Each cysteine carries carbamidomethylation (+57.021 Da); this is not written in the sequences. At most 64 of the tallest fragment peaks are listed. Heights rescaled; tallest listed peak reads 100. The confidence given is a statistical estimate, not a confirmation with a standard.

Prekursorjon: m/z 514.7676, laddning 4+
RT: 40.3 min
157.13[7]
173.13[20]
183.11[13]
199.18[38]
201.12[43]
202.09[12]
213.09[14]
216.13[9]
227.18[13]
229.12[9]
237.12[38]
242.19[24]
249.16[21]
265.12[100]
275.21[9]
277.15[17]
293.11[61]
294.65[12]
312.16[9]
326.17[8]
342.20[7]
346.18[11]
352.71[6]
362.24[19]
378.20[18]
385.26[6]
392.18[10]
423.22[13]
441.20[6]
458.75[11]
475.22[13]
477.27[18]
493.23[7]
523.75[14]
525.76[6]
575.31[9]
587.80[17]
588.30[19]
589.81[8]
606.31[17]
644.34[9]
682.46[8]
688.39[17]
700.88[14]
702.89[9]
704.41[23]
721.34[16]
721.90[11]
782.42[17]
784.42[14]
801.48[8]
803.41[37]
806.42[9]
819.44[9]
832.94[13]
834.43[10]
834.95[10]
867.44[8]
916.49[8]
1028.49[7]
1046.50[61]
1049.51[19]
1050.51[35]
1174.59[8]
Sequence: YEVTYIIKPDIDEDSKK, secure, 99%
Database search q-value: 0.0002
What each peak is:
265.12 → a2
1046.50 → y9
293.11 → b2
201.12 → internal VT
199.18 → internal II-CO
242.19 → internal IK
249.16 → internal YI-CO
173.13 → internal VT-CO
588.30 → y5-H2O
362.24 → y3
378.20 → internal TYI
477.27 → y4
606.31 → y5
782.42 → y13^2+
277.15 → internal YI
587.80 → y10^2+
721.34 → y6
523.75 → y9^2+
213.09 → internal PD
700.88 → y12^2+
832.94 → y14^2+
183.11 → internal VT-H2O
227.18 → internal II
294.65 → y5-H2O^2+
392.18 → b3
275.21 → y2
229.12 → internal EV
216.13 → internal SK
644.34 → y11^2+
1174.59 → y10
326.17 → internal PDI
1028.49 → y9-H2O
493.23 → b4
441.20 → internal PDID

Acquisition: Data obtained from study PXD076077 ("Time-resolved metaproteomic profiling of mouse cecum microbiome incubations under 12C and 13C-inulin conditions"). The proteins underwent trypsin digestion. Instrument: Orbitrap Fusion (fragmentation by HCD).